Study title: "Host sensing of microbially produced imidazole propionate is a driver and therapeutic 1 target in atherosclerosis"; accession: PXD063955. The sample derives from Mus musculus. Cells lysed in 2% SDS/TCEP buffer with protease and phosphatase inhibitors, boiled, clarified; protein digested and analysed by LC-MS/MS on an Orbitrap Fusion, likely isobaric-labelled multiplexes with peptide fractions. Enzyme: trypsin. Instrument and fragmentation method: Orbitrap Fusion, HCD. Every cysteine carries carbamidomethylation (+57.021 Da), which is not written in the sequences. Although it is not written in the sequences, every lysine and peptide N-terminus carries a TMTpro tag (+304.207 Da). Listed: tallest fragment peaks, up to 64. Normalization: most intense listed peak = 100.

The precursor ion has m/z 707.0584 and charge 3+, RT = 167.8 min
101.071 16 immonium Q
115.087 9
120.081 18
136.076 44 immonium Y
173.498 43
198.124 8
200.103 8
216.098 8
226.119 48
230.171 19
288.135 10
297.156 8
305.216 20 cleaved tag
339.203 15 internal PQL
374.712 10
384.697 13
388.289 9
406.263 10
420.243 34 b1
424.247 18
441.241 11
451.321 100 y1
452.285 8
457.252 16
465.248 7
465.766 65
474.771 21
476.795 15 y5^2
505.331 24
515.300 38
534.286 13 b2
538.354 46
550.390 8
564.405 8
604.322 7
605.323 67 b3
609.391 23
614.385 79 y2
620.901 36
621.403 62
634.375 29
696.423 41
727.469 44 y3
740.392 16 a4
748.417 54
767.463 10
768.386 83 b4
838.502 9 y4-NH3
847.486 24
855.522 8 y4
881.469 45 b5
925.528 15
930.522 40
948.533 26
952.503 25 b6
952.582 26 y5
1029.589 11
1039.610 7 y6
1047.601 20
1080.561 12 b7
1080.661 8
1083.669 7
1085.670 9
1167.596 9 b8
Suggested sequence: N[+0.9840]NAYLAQSPQLYK (prob. 0.95)
PTMs: deamidation on N1
Calculated mass: 2118.1607 Da
Mass error: -3.4 ppm
Bond coverage: 12 of 12
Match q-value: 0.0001
Precursor neutral mass: 2118.153 Da
Residues whose order the peaks leave open: none